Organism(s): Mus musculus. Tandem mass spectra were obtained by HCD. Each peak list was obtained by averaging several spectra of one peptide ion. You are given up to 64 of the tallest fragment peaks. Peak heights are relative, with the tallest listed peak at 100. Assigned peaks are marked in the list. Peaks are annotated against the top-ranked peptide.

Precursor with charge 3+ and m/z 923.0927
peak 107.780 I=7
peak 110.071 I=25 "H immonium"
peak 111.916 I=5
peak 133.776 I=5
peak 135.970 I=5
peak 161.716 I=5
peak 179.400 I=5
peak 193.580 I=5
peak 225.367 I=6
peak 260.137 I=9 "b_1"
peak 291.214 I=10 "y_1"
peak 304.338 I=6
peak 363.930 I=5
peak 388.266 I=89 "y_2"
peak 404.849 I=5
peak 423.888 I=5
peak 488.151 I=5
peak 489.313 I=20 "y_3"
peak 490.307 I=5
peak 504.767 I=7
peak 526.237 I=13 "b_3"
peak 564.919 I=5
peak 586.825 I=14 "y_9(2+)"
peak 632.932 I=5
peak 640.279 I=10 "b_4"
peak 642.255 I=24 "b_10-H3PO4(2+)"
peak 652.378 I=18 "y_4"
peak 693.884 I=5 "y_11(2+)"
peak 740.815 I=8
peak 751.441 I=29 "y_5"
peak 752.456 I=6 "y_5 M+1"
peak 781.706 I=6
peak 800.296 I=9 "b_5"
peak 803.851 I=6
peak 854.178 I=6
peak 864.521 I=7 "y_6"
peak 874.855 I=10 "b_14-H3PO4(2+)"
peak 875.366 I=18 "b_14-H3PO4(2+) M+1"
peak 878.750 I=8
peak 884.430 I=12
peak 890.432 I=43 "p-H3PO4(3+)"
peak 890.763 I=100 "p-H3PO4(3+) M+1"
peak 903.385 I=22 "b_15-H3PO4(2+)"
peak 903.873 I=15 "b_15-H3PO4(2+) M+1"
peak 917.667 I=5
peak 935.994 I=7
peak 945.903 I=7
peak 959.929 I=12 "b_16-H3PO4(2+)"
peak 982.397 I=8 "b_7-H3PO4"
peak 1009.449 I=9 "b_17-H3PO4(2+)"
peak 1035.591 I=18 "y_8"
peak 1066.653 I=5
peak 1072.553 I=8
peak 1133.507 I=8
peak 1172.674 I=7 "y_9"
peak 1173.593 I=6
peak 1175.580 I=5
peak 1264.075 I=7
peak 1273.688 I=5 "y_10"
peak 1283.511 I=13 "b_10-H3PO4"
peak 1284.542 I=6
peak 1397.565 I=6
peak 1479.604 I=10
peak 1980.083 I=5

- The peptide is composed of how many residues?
  Residues: 21.

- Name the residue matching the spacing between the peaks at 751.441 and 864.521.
  Observed difference: 113.080. Matching residue: leucine or isoleucine (L/I). Residue mass: 113.084.

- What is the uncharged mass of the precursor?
  Take the m/z, subtract 1.00728, multiply what remains by 3, and you get 2766.256 Da.

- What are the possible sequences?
  [iTRAQ4plex]-DHENC[Carbamidomethyl]IS[Phospho]GEDITHNGIVYTPK[iTRAQ4plex]
Reliability: near certain, 99%

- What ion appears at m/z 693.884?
  The signal at m/z 693.884 is annotated y_11(2+): the last 11 residues (ITHNGIVYTPK), charge 2+.